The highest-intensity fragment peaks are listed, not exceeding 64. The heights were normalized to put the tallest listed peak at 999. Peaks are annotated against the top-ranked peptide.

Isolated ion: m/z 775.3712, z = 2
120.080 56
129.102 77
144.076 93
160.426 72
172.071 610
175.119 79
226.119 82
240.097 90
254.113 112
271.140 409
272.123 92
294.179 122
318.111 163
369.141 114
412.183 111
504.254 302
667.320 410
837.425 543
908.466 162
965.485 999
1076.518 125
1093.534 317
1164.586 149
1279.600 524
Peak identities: 144.076: a2, 172.071: b2, 175.119: y1, 254.113: b3-NH3, 271.140: b3, 272.123: internal GVD, 369.141: b4-NH3, 504.254: y5, 667.320: y6, 837.425: y8, 908.466: y9, 965.485: y10, 1076.518: y11-NH3, 1093.534: y11, 1164.586: y12, 1279.600: y13
Candidate: NGVDAQGAGIYGSQGR (prob. 0.99)
Calculated monoisotopic mass: 1548.7281 Da; Cleavages seen: 10 of 15; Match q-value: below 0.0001; Neutral mass: 1548.728 Da; Order taken from the database: N1-G2, G9-I10, G12-G15

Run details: The sample was sourced from Glycine max. Sample details: material: leaf; setting: growth chamber, vermiculite; time: 28 days after planting. Proteins were proteolysed with trypsin. Acquisition instrument: Q Exactive HF.